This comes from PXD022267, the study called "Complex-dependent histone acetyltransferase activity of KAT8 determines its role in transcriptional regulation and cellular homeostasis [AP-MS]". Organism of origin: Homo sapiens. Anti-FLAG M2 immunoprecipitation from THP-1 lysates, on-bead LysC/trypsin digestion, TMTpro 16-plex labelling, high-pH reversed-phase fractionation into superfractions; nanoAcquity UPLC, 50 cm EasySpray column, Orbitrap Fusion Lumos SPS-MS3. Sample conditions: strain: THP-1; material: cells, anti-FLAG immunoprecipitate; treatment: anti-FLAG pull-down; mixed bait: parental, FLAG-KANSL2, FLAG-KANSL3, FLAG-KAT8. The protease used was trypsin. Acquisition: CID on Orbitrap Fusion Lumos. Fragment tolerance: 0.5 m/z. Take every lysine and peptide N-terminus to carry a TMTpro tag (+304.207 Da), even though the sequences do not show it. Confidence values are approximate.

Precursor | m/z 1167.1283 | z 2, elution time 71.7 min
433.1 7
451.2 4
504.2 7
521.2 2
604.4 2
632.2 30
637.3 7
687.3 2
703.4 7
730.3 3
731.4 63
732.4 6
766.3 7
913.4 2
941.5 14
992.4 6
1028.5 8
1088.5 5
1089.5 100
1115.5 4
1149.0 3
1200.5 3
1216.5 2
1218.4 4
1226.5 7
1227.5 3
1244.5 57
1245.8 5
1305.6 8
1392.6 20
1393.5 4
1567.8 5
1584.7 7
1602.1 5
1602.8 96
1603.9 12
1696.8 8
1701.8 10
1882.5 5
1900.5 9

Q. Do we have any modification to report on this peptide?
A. No modification to report.

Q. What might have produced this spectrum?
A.
1. QAQVPISSEPPEEGEK (very high, 99%)

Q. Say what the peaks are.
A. 451.2 y1, 504.2 b2, 632.2 b3, 637.3 y3, 703.4 a4, 731.4 b4, 732.4 b4 isotope, 766.3 y4, 913.4 a6, 941.5 b6, 992.4 y6, 1028.5 b7, 1089.5 y7, 1115.5 b8, 1200.5 y8-H2O, 1216.5 a9, 1218.4 y8, 1226.5 b9-H2O, 1244.5 b9, 1305.6 y9, 1392.6 y10, 1393.5 y10 isotope, 1567.8 b12, 1584.7 y12-H2O, 1602.8 y12, 1603.9 y12 isotope, 1696.8 b13, 1701.8 y13

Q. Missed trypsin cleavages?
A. No.

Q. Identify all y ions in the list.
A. y1, y3, y4, y6, y7, y8, y9, y10, y12 and y13.

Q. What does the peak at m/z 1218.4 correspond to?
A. At m/z 1218.4: y8, corresponding to the last 8 residues (EPPEEGEK), charge 1+.

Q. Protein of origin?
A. Isoform 3 of KAT8 regulatory NSL complex subunit 3 (KANSL3, Q9P2N6-3), residues 578 to 593 (not unique: other genes encoding it, 4).